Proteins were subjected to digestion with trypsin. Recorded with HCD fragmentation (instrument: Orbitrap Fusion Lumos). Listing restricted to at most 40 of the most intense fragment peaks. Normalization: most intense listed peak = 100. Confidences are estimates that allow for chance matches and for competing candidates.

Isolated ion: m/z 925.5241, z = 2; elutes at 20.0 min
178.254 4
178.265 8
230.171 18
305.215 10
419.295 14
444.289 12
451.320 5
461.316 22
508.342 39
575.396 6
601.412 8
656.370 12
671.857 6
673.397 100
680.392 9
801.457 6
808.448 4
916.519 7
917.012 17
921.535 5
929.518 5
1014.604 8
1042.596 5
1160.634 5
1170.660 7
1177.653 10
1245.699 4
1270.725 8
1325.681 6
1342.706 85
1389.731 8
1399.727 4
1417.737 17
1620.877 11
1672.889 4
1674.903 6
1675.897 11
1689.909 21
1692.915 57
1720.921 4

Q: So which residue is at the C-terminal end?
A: Lysine [K].

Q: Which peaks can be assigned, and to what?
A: y1 at 451.320, y2 at 508.342, y4 at 680.392, y5 at 808.448, y6 at 921.535, y8 at 1177.653, y10 at 1389.731, b1 at 461.316, b3 at 673.397, b4 at 801.457, b5 at 929.518, b6 at 1042.596, b7 at 1170.660, b9 at 1342.706, b9²⁺ at 671.857, b10 at 1399.727, y8-NH3 at 1160.634, b3-NH3 at 656.370, b9-NH3 at 1325.681, a6 at 1014.604, prec-H2O²⁺ at 916.519, prec-NH3²⁺ at 917.012, intact tag at 305.215

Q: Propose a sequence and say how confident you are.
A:
1. [+304.2071]-RPDQQLQGDGK[+304.2071] | firm, 99%

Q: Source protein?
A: SERPINE1 mRNA-binding protein 1 (Serbp1, Q9CY58), residues 112 to 122.

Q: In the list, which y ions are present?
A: y1, y2, y4, y5, y6, y8 and y10.

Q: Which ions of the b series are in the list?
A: b1, b3, b4, b5, b6, b7, b9 and b10.